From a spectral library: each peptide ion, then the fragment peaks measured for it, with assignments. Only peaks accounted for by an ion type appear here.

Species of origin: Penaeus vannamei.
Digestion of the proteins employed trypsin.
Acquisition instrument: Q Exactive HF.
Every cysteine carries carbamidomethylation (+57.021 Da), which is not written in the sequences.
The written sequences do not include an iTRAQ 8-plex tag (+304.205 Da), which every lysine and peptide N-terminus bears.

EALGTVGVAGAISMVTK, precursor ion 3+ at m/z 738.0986
434.254 218 b1
451.315 687 y1
505.287 210 b2
552.365 999 y2
618.377 262 b3
651.433 510 y3
758.434 174 b5-18
776.443 265 b5
782.473 296 y4
869.503 677 y5
875.511 276 b6
932.532 966 b7
1031.596 296 b8
1230.689 210 b11
P(correct): 0.99

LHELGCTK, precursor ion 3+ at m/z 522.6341
110.071 999 immonium H
278.178 430 b2^2+
305.207 105 intact tag
342.700 449 b3^2+
418.291 454 b1
451.313 167 y1
552.363 125 y2
555.349 116 b2
769.411 160 y4
P(correct): 0.99

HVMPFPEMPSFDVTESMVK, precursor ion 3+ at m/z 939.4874
104.053 299 immonium M
110.071 286 immonium H
442.264 384 b1
447.185 436 PSFD internal
451.319 999 y1
541.333 347 b2
550.385 271 y2
571.804 282 b7^2+
672.379 596 b3
916.499 478 b5
998.539 272 y6
1273.648 293 b8
P(correct): 0.90

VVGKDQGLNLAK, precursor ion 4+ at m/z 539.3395
404.278 529 b1
451.314 999 y1
496.833 227 b4^2+
522.352 634 y2
554.351 265 b5^2+
618.380 169 b6^2+
646.890 538 b7^2+
703.433 144 b8^2+
760.452 320 b9^2+
P(correct): 0.99

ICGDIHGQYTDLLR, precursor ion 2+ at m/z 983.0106
110.072 421 immonium H
175.119 839 y1
390.300 206 a1
401.287 775 y3
418.294 999 b1
750.372 679 b4
782.868 175 b11^2+
863.460 205 b5
965.508 463 y8
974.508 230 precursor-17^2+
1102.565 315 y9
1215.654 438 y10
1387.701 198 y12
1547.731 466 y13
1660.815 444 b12-17
P(correct): 0.99